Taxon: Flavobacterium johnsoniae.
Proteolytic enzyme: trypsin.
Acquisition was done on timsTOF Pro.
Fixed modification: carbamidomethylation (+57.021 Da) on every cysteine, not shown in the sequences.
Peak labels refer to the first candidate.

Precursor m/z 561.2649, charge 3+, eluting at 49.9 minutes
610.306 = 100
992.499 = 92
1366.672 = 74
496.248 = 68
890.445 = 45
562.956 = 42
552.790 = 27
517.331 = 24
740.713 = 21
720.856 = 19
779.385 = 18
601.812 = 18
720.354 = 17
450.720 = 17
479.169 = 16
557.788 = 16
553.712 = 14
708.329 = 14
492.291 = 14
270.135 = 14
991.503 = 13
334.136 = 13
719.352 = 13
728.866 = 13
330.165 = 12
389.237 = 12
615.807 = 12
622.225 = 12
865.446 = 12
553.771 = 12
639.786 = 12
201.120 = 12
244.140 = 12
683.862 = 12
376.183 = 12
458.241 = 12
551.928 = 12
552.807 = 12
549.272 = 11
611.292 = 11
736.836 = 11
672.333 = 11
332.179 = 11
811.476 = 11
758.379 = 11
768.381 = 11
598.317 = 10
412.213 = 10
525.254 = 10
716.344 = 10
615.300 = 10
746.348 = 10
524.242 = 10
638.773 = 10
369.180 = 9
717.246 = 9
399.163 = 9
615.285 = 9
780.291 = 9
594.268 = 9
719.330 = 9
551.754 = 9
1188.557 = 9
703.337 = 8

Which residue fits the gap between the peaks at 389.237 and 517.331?
The distance between the peaks is 128.094, which fits the residue mass of lysine (K), 128.095.

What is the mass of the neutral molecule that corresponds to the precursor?
Result 1680.773 Da; calc: (m/z − 1.00728) × 3.

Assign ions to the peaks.
610.306: y10++, 1366.672: y11+, 496.248: y8++, 890.445: y7+, 552.790: y9++, 517.331: y4+, 991.503: y8+, 334.136: internal DAF, 719.352: y12++, 330.165: internal DIT, 389.237: y3+, 376.183: internal FDI, 758.379: y6-NH3+, 638.773: b11-NH3++

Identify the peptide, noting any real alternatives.
- EDAFDITDEEKIEK	99%

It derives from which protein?
GTP cyclohydrolase 1 (folE, A5FHM7), residues 26 to 39.